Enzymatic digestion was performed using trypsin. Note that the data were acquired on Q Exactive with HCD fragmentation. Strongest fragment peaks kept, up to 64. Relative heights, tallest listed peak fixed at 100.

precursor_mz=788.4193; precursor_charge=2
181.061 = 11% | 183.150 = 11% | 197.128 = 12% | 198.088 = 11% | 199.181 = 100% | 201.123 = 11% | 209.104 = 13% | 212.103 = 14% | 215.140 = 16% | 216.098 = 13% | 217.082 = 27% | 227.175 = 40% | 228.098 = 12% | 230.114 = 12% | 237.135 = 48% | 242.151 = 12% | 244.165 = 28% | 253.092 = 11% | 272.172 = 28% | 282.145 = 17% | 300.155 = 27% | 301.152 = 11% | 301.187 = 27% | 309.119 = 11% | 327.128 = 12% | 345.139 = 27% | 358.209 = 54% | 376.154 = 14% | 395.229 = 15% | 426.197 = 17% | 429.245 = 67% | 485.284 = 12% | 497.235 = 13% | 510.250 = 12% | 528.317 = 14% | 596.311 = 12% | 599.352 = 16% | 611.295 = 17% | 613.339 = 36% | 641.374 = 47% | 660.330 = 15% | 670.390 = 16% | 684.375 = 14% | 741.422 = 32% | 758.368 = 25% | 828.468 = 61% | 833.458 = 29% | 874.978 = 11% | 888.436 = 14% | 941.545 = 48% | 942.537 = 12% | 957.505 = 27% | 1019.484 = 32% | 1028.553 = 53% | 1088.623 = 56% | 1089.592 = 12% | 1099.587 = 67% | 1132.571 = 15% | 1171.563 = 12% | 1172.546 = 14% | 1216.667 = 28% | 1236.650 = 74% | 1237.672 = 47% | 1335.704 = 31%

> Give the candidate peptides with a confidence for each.
GGSSAGAFLSAAAVAGGPK [highly likely, 90%]

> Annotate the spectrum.
mz,ion
244.165,y2
301.187,y3
358.209,y4
429.245,y5
528.317,y6
599.352,y7
670.390,y8
741.422,y9
828.468,y10
941.545,y11
1088.623,y12
1216.667,y14
888.436,b11-H2O
198.088,SAG-H2O internal
212.103,GGP internal
216.098,SAG internal
230.114,SAA internal
242.151,AAV internal
301.152,SAAA internal

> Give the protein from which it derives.
Uncharacterized protein (LMXM_08_29_0350, E9AM44), residues 131 to 149.

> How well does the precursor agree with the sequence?
Error +11.9 ppm vs. calculated m/z 788.4099.

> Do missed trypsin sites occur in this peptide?
Missed sites: 0.